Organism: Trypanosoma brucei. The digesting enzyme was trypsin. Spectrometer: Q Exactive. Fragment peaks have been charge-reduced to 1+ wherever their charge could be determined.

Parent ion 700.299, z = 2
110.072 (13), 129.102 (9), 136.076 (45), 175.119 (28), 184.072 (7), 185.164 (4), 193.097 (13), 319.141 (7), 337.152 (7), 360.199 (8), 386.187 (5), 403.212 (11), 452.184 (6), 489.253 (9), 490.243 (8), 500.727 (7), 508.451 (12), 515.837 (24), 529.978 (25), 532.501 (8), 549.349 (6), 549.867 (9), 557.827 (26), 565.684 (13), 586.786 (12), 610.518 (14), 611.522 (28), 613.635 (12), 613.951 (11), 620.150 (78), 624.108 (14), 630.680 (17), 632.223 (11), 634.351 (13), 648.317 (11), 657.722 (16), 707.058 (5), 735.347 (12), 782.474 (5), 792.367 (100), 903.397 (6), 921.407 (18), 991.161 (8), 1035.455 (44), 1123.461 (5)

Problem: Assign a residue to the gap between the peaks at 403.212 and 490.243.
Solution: gap=87.031; residue=serine (S); residue mass=87.032

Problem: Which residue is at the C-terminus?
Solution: R, that is, arginine.

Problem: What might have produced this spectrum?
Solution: GSGYNEGSGTSPMR
ID confidence: 99%

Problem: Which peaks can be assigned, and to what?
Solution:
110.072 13 ?
129.102 9 ?
136.076 45 immonium Y
175.119 28 y1
184.072 7 b3-H2O
185.164 4 ?
193.097 13 ?
319.141 7 ?
337.152 7 ?
360.199 8 ?
386.187 5 y3-NH3
403.212 11 y3
452.184 6 ?
489.253 9 ?
490.243 8 y4
500.727 7 ?
508.451 12 ?
515.837 24 ?
529.978 25 ?
532.501 8 ?
549.349 6 ?
549.867 9 ?
557.827 26 ?
565.684 13 ?
586.786 12 ?
610.518 14 ?
611.522 28 ?
613.635 12 ?
613.951 11 ?
620.150 78 ?
624.108 14 ?
630.680 17 ?
632.223 11 ?
634.351 13 ?
648.317 11 y6
657.722 16 ?
707.058 5 ?
735.347 12 y7
782.474 5 ?
792.367 100 y8
903.397 6 y9-H2O
921.407 18 y9
991.161 8 ?
1035.455 44 y10
1123.461 5 ?

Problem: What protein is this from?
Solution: Transmembrane protein (Tb11.01.5120, Q382I5), residues 377 to 390.

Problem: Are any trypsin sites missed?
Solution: No.